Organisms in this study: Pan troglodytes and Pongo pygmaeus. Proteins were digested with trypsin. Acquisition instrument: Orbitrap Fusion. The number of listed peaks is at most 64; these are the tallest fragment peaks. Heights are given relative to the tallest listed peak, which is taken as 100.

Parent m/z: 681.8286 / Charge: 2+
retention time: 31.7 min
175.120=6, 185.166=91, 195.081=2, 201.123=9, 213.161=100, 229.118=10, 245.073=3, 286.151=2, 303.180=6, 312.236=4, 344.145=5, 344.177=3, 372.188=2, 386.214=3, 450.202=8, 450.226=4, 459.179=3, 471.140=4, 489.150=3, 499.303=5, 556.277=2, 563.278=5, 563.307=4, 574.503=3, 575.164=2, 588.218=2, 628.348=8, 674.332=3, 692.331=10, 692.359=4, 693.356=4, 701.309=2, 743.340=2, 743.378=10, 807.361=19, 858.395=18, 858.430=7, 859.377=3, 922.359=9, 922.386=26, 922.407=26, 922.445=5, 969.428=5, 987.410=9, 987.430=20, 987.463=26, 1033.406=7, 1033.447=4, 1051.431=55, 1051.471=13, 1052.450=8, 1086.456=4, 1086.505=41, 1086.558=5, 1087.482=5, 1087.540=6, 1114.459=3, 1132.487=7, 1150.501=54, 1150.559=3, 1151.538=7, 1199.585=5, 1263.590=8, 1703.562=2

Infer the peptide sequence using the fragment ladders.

The 2+ precursor at m/z 681.8286 corresponds to a neutral mass of 1361.643 Da.

Reading from the C-terminal end, the y series starts at water plus a proton (19.018):
y1 175.120: +156.102 = R
y2 303.180: +128.060 = Q
y4 563.307: +260.127 = possibly L/I + M(+15.99), or P + Y (order not shown)
y5 692.331: +129.024 = E
y6 807.361: +115.030 = D
y7 922.386: +115.025 = D
y8 1051.431: +129.045 = E
y9 1150.501: +99.070 = V
y10 1263.590: +113.089 = L/I
Step from the last y ion to MH+: 99.06 = V

These steps get as far as VLVEDDE<gap 260.127>QR, leaving the gaps open. L stands for leucine or isoleucine, which have the same mass.

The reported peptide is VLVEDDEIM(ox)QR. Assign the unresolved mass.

IM(ox) weighs 260.119, for the gap of 260.127.
Peptide mass: 1361.650 Da (calculated).

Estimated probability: 0.99
Identified fragments: y1 (175.120); a2 (185.166); int(VE-CO) (201.123); b2 (213.161); int(VE) (229.118); y2-NH3 (286.151); y2 (303.180); int(VED) (344.145); y3-CH4SO (386.214); y4 (563.307); y5-H2O (674.332); y5 (692.331); y6 (807.361); y7-CH4SO (858.395); y7 (922.386); y8-CH4SO (987.430); y8-H2O (1033.406); y8 (1051.431); y9-CH4SO (1086.505); y9-H2O (1132.487); y9 (1150.501); y10-CH4SO (1199.585); y10 (1263.590)